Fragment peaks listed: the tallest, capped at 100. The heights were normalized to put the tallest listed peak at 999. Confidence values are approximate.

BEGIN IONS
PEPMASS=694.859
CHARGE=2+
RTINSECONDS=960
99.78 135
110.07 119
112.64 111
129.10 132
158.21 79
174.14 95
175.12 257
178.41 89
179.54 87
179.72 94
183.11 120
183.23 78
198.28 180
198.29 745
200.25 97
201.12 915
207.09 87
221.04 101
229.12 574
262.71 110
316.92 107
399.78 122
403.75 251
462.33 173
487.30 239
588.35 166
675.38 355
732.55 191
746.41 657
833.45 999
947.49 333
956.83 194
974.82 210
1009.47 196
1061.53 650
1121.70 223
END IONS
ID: EVVNNSASTPSKR
ID confidence: 0.99
Other possibilities: none in contention
Molecular formula: C56H97N19O22
Bond coverage: 9 of 12
Protein's organism: Schistosoma mansoni
Peak assignments: y1 (175.12); a2 (201.12); b2 (229.12); y4 (487.30); y5 (588.35); y6 (675.38); y7 (746.41); y8 (833.45); y9 (947.49); y10 (1061.53)

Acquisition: Sample from Schistosoma mansoni. Sample details: material: esophageal fragment; time: adult, 45 days after mouse infection. The sample was digested using trypsin.